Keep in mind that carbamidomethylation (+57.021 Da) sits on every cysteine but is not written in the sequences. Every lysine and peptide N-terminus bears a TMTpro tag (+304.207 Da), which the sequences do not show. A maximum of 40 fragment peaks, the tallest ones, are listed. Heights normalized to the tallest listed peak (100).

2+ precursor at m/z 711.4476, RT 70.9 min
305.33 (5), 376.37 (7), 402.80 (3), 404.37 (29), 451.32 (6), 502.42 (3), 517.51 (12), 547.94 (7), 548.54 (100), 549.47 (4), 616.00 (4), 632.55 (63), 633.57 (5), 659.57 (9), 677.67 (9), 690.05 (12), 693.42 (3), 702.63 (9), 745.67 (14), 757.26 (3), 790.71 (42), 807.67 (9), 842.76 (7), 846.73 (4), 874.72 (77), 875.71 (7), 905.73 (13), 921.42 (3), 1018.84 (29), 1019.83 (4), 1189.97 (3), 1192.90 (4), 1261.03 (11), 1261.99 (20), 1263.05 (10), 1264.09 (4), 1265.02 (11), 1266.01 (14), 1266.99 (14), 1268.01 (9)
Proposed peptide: VLDLEPK (0.99)
Formula: C53[13C]14H114N10[15N]4O18
Precursor mass error: +1.4 ppm
Bonds covered: 5 of 6
Taxon: Homo sapiens
Precursor neutral mass: 1420.881 Da
Residues the ladder does not order: P6-K7
Interpreted peaks: a(1) (376.37), b(1) (404.37), b(2) (517.51), y(2) (548.54), y(2)+i (549.47), b(3) (632.55), b(3)+i (633.57), y(3)-H2O (659.57), y(3) (677.67), p-H2O(2+) (702.63), b(4) (745.67), y(4) (790.71), a(5) (846.73), b(5) (874.72), b(5)+i (875.71), y(5) (905.73), y(6) (1018.84), y(6)+i (1019.83)

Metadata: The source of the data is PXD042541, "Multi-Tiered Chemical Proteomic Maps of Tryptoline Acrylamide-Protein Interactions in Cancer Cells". The sample originates from Homo sapiens. The sample: strain: Ramos; material: cells. Digestion enzyme: trypsin. Acquired with CID fragmentation. Fragment m/z values are accurate only to about 0.5.